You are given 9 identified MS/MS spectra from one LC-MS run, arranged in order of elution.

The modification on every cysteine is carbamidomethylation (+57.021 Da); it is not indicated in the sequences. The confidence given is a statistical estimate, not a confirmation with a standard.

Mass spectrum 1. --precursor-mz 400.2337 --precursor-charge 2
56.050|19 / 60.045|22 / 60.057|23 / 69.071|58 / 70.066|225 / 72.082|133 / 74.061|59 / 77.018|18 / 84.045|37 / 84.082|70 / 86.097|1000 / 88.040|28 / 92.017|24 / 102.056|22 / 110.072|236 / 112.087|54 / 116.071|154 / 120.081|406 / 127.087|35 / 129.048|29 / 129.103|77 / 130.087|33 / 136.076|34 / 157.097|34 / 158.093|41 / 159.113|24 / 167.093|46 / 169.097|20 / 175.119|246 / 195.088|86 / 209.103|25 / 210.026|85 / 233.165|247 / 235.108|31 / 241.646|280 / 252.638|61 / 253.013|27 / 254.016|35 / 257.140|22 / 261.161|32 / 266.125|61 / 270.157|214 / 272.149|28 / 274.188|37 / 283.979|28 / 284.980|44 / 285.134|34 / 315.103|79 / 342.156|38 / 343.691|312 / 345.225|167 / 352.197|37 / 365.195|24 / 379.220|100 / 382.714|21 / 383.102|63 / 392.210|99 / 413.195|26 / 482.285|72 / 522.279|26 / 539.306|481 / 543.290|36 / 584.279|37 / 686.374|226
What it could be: {"IFGHAVR": "high, 99%"}
PTMs: none; Mass error: +3.5 ppm; Bond coverage: 6 of 6; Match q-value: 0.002; Order not shown by the fragments: none
Fragment annotation:
immonium V 72.082
immonium L/I 86.097
immonium H 110.072
immonium R-NH3 112.087
immonium F 120.081
y1-NH3 158.093
internal GH-CO 167.093
y1 175.119
internal GH 195.088
internal HA 209.103
a2 233.165
y4^2 241.646
b2 261.161
internal GHA 266.125
y5^2 270.157
y2 274.188
internal FGH 342.156
y6^2 343.691
y3 345.225
internal GHAV 365.195
internal FGHA 413.195
y4 482.285
y5-NH3 522.279
y5 539.306
y6 686.374

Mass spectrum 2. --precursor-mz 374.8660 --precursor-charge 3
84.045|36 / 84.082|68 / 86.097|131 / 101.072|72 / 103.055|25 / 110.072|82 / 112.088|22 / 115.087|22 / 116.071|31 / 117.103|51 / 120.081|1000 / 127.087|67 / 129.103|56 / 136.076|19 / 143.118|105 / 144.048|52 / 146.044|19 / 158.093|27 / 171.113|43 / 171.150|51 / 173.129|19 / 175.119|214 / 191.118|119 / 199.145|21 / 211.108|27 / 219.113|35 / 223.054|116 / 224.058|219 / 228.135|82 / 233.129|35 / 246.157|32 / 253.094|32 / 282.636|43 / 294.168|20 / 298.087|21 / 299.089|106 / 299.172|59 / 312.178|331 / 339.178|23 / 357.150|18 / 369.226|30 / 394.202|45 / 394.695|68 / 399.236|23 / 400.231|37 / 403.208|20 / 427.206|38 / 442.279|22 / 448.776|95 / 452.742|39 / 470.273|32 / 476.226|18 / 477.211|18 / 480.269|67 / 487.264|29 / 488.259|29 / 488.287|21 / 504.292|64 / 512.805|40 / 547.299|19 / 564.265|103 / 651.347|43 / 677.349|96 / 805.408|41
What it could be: {"FAVQIHDHR": "high, 99%"}
PTMs: none; Mass error: +2.8 ppm; Bond coverage: 8 of 8; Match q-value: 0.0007; Order not shown by the fragments: none
Fragment annotation:
immonium Q-NH3 84.045
immonium L/I 86.097
immonium Q 101.072
immonium H 110.072
immonium R-NH3 112.088
immonium F 120.081
internal AV-CO 143.118
y1-NH3 158.093
internal AV 171.113
y1 175.119
a2 191.118
b2 219.113
internal VQ 228.135
internal HD 253.094
y4^2 282.636
y2-H2O 294.168
internal AVQ 299.172
y2 312.178
y5^2 339.178
y6-H2O^2 394.202
y6-NH3^2 394.695
y6^2 403.208
y3 427.206
y7^2 452.742
y8^2 488.259
y4 564.265
y5 677.349
y6 805.408

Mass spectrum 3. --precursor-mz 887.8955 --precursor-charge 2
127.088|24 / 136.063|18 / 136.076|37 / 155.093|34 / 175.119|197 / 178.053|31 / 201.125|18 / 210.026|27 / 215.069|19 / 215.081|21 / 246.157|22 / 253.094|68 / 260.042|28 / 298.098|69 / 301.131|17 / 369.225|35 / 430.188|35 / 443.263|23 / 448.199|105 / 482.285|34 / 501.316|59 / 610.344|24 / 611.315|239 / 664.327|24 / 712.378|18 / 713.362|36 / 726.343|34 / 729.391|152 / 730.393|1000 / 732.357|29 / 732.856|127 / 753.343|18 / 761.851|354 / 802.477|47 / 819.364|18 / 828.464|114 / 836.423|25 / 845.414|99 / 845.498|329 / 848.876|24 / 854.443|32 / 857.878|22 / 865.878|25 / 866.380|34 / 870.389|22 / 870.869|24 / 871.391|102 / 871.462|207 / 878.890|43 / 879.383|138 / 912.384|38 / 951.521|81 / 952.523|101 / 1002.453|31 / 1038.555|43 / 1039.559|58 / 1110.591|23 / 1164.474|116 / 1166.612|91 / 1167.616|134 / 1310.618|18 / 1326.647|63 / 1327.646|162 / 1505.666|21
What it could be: {"HDSYNRFEDATTYR": "fairly high, 90%"}
PTMs: none; Mass error: +3.3 ppm; Bond coverage: 6 of 13; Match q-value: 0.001; Order not shown by the fragments: S3-R6, F7-E8, A10-Y13
Fragment annotation:
immonium Y 136.076
y1 175.119
b2 253.094
y5 611.315
y6 726.343
y12-NH3^2 753.343
y12^2 761.851
y13^2 819.364
precursor-H2O^2 878.890
precursor-NH3^2 879.383
y8 1002.453
b9 1164.474
y12-NH3 1505.666

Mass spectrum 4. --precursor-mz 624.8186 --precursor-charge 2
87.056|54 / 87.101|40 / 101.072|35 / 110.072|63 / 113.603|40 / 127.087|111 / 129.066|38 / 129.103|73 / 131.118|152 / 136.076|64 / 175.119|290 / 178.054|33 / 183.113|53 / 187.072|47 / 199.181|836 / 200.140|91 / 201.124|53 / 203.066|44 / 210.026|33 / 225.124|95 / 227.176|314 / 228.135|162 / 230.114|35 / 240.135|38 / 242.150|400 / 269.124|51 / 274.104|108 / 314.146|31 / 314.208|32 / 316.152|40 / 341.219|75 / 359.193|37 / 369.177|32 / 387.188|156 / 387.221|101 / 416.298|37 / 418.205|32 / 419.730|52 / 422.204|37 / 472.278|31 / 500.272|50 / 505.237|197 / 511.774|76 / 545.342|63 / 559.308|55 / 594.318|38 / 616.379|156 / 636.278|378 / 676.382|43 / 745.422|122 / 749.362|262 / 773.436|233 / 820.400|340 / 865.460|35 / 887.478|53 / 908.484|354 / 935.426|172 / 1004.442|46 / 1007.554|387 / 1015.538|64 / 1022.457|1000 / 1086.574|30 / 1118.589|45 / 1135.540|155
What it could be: {"ILSDALMSNER": "high, 99%"}
PTMs: none; Mass error: +3.7 ppm; Bond coverage: 9 of 10; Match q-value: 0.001; Order not shown by the fragments: N9-E10
Fragment annotation:
immonium N 87.056
y1 175.119
internal LS-H2O 183.113
internal DA 187.072
a2 199.181
internal LS 201.124
internal SD 203.066
b2 227.176
internal SDA 274.104
b3 314.208
internal LSD 316.152
internal LSDA 387.188
y3 418.205
a5 472.278
b5 500.272
y4 505.237
y5 636.278
y6 749.362
y7 820.400
y8 935.426
y9-H2O 1004.442
y9 1022.457
y10 1135.540

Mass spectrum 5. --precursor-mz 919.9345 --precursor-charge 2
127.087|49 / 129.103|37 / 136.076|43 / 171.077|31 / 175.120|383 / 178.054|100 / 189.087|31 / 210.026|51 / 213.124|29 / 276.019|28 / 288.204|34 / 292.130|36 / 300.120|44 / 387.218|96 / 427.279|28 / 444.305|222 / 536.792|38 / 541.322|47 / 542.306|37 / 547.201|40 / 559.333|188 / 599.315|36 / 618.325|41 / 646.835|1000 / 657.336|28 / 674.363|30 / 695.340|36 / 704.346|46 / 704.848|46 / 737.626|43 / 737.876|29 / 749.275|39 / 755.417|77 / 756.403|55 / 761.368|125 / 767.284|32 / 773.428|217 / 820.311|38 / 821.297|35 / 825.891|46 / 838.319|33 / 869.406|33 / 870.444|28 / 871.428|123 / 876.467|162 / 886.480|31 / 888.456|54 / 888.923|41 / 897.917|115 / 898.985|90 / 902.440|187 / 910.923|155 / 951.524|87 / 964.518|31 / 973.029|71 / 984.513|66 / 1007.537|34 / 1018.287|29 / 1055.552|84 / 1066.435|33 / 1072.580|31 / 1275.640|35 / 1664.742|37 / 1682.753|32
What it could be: {"TSENDGYAIDVDDLRR": "high, 99%"}
PTMs: none; Mass error: +5.6 ppm; Bond coverage: 14 of 15; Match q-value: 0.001; Order not shown by the fragments: L14-R15
Fragment annotation:
immonium Y 136.076
b2-H2O 171.077
y1 175.120
b2 189.087
internal GYA 292.130
b3-H2O 300.120
y3-NH3 427.279
y3 444.305
y9^2 536.792
y4-H2O 541.322
y4-NH3 542.306
b5 547.201
y4 559.333
y10^2 618.325
y11^2 646.835
y5-NH3 657.336
y5 674.363
y12-H2O^2 695.340
y12^2 704.346
y12^2 iso1 704.848
b7-H2O 749.275
y6-H2O 755.417
y6-NH3 756.403
y13^2 761.368
b7 767.284
y6 773.428
b8-H2O 820.311
b8-NH3 821.297
y14^2 825.891
b8 838.319
y15^2 869.406
y7-H2O 870.444
y7-NH3 871.428
y7 888.456
precursor-H2O^2 910.923
y8-NH3 984.513
y9-NH3 1055.552
b10 1066.435
y9 1072.580
y11-NH3 1275.640
b15 1664.742

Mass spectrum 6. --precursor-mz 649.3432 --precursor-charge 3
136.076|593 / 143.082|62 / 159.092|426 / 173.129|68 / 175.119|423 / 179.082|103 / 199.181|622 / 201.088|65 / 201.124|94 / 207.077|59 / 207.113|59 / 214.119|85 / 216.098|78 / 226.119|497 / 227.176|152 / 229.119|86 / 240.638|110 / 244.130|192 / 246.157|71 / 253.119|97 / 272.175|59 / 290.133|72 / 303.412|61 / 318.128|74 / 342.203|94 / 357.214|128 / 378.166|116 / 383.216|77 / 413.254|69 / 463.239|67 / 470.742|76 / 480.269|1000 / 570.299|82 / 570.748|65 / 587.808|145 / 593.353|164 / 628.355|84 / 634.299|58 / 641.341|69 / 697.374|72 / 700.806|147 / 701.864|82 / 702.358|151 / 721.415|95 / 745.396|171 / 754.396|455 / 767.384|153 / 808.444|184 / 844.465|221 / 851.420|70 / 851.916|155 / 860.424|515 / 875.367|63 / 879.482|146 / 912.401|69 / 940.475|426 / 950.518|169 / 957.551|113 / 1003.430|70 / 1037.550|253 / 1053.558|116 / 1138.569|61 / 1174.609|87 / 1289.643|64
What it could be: {"LIWMLDHSAASQLPAHR": "high, 99%"}
PTMs: none; Mass error: +4.4 ppm; Bond coverage: 14 of 16; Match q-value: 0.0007; Order not shown by the fragments: A15-H16
Fragment annotation:
internal AA 143.082
immonium W 159.092
y1 175.119
a2 199.181
internal SQ 216.098
b2 227.176
y4^2 240.638
internal WM-CO 290.133
internal WM 318.128
y3 383.216
b3 413.254
y4-NH3 463.239
y4 480.269
y11^2 587.808
y5 593.353
y13^2 701.864
y6 721.415
b6-H2O 754.396
y14^2 767.384
y7 808.444
y15-H2O^2 851.420
y15-NH3^2 851.916
y15^2 860.424
y8 879.482
y9 950.518
y10 1037.550
b10 1138.569
y11 1174.609
y12 1289.643
Probable second peptide in the scan: IDILVNNAGITR/2 at m/z 649.88, with b2 229.119, b3 342.203, y7 745.396, y8 844.465, y9 957.551

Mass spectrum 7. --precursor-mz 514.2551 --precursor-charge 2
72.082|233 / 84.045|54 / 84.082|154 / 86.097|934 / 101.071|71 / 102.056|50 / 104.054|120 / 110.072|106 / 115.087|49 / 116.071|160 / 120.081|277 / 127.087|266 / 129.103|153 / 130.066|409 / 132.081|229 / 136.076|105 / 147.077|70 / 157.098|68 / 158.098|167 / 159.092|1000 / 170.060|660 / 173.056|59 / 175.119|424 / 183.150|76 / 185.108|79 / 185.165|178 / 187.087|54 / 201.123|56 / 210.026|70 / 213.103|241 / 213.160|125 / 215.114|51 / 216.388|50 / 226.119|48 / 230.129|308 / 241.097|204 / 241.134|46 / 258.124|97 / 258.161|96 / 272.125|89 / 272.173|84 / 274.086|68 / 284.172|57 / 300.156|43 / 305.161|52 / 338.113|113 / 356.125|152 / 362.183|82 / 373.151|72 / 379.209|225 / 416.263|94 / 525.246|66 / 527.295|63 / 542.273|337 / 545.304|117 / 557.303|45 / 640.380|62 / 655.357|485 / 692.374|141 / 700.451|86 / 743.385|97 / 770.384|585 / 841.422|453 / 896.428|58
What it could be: {"WADLYGFR": "high, 99%"}
PTMs: none; Mass error: +3.2 ppm; Bond coverage: 6 of 7; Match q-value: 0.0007; Order not shown by the fragments: G6-F7
Fragment annotation:
immonium L/I 86.097
immonium F 120.081
immonium Y 136.076
immonium W 159.092
y1 175.119
a2 230.129
b2 258.124
internal ADL 300.156
y2-NH3 305.161
y3-NH3 362.183
b3 373.151
y3 379.209
y4-NH3 525.246
y4 542.273
y5 655.357
y6 770.384
y7 841.422

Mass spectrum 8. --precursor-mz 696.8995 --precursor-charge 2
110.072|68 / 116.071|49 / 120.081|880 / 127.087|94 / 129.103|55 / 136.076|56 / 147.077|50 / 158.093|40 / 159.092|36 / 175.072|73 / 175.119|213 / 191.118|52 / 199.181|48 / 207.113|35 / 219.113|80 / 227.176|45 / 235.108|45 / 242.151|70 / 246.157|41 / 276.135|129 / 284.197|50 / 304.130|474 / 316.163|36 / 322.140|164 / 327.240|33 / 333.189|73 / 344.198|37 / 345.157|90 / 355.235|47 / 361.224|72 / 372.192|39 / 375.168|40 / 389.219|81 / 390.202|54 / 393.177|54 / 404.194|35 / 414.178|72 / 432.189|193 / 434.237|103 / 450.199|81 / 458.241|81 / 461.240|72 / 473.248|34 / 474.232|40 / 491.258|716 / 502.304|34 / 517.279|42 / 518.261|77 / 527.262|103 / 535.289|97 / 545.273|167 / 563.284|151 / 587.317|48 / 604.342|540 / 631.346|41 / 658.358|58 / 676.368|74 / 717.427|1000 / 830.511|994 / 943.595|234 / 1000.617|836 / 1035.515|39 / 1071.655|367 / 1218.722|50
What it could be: {"SSFAGLIILGTSAR": "high, 99%"}
PTMs: none; Mass error: +5.2 ppm; Bond coverage: 12 of 13; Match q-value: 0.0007; Order not shown by the fragments: none
Fragment annotation:
immonium F 120.081
a2 147.077
y1-NH3 158.093
b2 175.072
y1 175.119
internal FA-CO 191.118
internal LI-CO 199.181
internal SF-CO 207.113
internal FA 219.113
internal LI 227.176
internal SF 235.108
internal AGL 242.151
y2 246.157
internal FAG 276.135
internal GLI 284.197
b3-H2O 304.130
y3-NH3 316.163
b3 322.140
y3 333.189
internal AGLI 355.235
b4-H2O 375.168
internal FAGL 389.219
b4 393.177
b5-H2O 432.189
y4 434.237
b5 450.199
y5-H2O 473.248
y5-NH3 474.232
y5 491.258
a6 535.289
b6-H2O 545.273
b6 563.284
y6-NH3 587.317
y6 604.342
b7-H2O 658.358
b7 676.368
y7 717.427
y8 830.511
y9 943.595
y10 1000.617
y11 1071.655
y12 1218.722

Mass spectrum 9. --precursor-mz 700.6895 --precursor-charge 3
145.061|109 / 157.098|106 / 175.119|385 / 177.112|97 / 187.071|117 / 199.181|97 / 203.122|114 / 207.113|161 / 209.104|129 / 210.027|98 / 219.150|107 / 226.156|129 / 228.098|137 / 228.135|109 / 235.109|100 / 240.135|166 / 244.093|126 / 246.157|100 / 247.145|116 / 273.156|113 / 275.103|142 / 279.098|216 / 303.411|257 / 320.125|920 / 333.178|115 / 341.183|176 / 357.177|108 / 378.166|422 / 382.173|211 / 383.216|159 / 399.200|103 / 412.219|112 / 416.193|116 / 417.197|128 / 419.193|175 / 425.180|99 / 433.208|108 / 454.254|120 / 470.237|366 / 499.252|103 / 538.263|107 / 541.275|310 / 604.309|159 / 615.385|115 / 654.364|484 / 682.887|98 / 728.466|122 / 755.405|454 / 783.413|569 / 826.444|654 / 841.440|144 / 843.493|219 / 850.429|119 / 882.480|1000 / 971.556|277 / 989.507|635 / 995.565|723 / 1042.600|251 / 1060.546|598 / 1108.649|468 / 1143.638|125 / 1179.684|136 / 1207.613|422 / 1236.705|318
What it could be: {"DGFVMGEGAGALIVESLAHAR": "high, 99%"}
PTMs: none; Mass error: -0.1 ppm; Bond coverage: 14 of 20; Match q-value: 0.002; Order not shown by the fragments: D1-F3, M5-E7, G8-A9, S16-L17
Fragment annotation:
a2 145.061
y1 175.119
internal GEG 244.093
y2 246.157
b3 320.125
y3 383.216
b4 419.193
y4 454.254
y6 654.364
y14^2 682.887
y7 783.413
y17^2 841.440
y8 882.480
y9 995.565
y10 1108.649
y11 1179.684
y12 1236.705

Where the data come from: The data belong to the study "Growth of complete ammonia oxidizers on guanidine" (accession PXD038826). The analysed material came from Candidatus Nitrospira inopinata. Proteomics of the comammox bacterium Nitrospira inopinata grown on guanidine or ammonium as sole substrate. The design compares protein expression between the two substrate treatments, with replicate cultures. Enzymatic digestion was performed using trypsin. MS2 spectra: HCD, acquired on Q Exactive HF.